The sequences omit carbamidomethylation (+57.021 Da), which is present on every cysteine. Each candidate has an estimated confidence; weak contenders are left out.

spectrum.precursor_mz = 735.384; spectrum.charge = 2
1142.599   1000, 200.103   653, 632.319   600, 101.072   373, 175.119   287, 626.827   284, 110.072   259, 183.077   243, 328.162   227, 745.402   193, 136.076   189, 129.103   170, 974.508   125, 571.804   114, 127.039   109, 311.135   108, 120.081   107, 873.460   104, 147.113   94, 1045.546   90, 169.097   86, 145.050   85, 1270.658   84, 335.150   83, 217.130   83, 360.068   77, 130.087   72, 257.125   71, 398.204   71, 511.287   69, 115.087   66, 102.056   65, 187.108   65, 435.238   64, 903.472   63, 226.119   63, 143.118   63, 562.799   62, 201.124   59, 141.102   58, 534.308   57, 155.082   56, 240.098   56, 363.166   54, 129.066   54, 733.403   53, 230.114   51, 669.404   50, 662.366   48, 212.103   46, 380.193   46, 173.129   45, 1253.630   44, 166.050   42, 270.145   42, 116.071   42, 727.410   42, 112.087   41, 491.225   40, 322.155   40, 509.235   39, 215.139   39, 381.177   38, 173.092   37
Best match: AQQPATQLPTVCR (0.99)
Modifications: only the fixed ones
Monoisotopic mass: 1468.7456 Da
Matched intensity: 70%
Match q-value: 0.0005
Order not shown by the fragments: A1-Q2, P9-V11
Annotation:
m/z 175.119: y1
m/z 335.150: y2
m/z 632.319: y5
m/z 745.402: y6
m/z 873.460: y7
m/z 974.508: y8
m/z 1045.546: y9
m/z 1142.599: y10
m/z 571.804: y10²⁺
m/z 1270.658: y11
m/z 200.103: b2
m/z 328.162: b3
m/z 562.799: y10-H2O²⁺
m/z 1253.630: y11-NH3
m/z 626.827: y11-H2O²⁺
m/z 183.077: b2-NH3
m/z 311.135: b3-NH3
m/z 141.102: internal-PA-CO
m/z 155.082: internal-AT-H2O
m/z 169.097: internal-PA
m/z 173.092: internal-AT
m/z 173.129: internal-TV-CO
m/z 201.124: internal-TV
m/z 212.103: internal-TQ-H2O
m/z 226.119: internal-QP
m/z 230.114: internal-TQ
m/z 257.125: internal-QQ
m/z 270.145: internal-PAT
m/z 398.204: internal-QPAT
m/z 511.287: internal-PATQL
m/z 101.072: imm. Q
m/z 112.087: imm. R-NH3

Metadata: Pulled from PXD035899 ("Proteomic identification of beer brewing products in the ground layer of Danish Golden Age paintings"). Experimental condition: material: painting ground layer (canvas). Proteins were proteolysed with trypsin. How were the spectra acquired? On Q Exactive HF, using HCD.